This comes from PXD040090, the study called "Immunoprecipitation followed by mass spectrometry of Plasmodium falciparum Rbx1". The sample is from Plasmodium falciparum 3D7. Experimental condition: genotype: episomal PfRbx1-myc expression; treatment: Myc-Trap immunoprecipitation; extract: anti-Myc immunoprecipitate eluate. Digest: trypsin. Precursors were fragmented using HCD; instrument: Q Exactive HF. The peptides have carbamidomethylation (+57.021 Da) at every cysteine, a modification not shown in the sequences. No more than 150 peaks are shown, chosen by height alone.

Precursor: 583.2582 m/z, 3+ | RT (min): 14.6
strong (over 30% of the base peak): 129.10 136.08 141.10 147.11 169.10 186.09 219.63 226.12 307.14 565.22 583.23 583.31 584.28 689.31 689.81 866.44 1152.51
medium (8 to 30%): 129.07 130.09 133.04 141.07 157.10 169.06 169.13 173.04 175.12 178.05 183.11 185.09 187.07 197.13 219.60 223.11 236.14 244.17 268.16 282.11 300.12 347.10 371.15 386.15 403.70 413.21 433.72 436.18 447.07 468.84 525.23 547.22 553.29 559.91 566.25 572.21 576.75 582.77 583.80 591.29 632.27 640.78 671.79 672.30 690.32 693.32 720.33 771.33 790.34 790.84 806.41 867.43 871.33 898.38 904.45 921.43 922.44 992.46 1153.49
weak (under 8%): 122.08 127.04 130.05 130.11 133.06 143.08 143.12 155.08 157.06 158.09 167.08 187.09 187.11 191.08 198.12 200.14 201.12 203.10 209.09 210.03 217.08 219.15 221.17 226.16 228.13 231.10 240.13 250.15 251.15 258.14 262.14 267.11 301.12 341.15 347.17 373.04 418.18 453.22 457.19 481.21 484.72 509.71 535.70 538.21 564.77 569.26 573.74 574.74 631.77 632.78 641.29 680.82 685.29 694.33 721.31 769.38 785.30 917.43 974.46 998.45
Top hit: APSDPQCADIKEECK (confidence 99%)
Mods: only the fixed ones
Monoisotopic mass: 1746.7553 Da
Share of listed intensity explained: 43%
Backbone bonds with an ion: 12 of 14
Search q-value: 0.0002
From protein: Merozoite surface protein 9 (MSP9, Q8I5D2)
Measured neutral mass: 1746.753 Da
Assignments: 129.10 -> y1-H2O+ | 689.31 -> y11++ | 141.10 -> a2+ | 689.81 -> y11++ isotope | 169.10 -> b2+ | 307.14 -> y2+ | 147.11 -> y1+ | 565.22 -> y4+ | 1152.51 -> y9+ | 693.32 -> y5+ | 130.09 -> y1-NH3+ | 300.12 -> PSD internal | 572.21 -> PQCAD internal | 403.70 -> y6++ | 921.43 -> y7+ | 690.32 -> y11++ 2nd isotope | 547.22 -> y4-H2O+ | 992.46 -> y8+ | 632.27 -> y10-NH3++ | 282.11 -> PSD-H2O internal | 133.04 -> imm(C(cam)) | 806.41 -> y6+ | 347.10 -> CAD internal | 790.34 -> y13++ | 386.15 -> PQC internal | 371.15 -> b4+ | 525.23 -> PSDPQ internal | 790.84 -> y13++ isotope | 922.44 -> y7+ isotope | 436.18 -> y3+ | 576.75 -> y9++ | 640.78 -> y10++ | 418.18 -> y3-H2O+ | 457.19 -> PQCA internal | 631.77 -> y10-H2O++ | 694.33 -> y5+ isotope | 347.17 -> y5++ | 641.29 -> y10++ isotope | 974.46 -> y8-H2O+ | 721.31 -> b13++ | 301.12 -> PSD internal isotope | 130.11 -> y1-H2O+ isotope | 228.13 -> a3+